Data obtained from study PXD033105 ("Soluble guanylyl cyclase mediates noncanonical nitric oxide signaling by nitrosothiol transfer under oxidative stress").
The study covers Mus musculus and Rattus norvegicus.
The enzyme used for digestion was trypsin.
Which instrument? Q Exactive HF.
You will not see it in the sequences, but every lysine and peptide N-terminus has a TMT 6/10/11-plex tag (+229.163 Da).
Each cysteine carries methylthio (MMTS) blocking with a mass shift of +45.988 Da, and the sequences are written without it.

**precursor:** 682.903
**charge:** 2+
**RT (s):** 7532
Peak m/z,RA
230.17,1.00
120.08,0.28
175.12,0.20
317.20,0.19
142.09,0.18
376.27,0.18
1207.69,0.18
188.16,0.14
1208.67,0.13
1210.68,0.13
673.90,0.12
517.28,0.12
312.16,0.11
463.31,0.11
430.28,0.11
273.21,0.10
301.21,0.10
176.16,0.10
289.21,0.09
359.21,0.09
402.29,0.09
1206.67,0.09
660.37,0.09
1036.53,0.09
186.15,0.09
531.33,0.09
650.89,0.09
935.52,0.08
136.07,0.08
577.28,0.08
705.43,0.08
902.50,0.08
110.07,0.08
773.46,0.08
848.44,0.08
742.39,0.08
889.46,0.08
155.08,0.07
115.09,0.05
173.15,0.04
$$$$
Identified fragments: 376.27 [y1] | 463.31 [y2] | 705.43 [y4] | 935.52 [y6] | 317.20 [b1] | 430.28 [b2] | 531.33 [b3] | 660.37 [b4] | 773.46 [b5] | 902.50 [b6] | 289.21 [a1] | 402.29 [a2] | 673.90 [prec-H2O²⁺] | 230.17 [intact tag]
Rank 1: SLTELESK
Match probability: 0.99
Other candidates: none in contention
PTMs: only the fixed ones
Calculated mass: 1363.7964 Da
Share of listed intensity explained: 46%
Bonds covered: 7 of 7
Observed mass: 1363.791 Da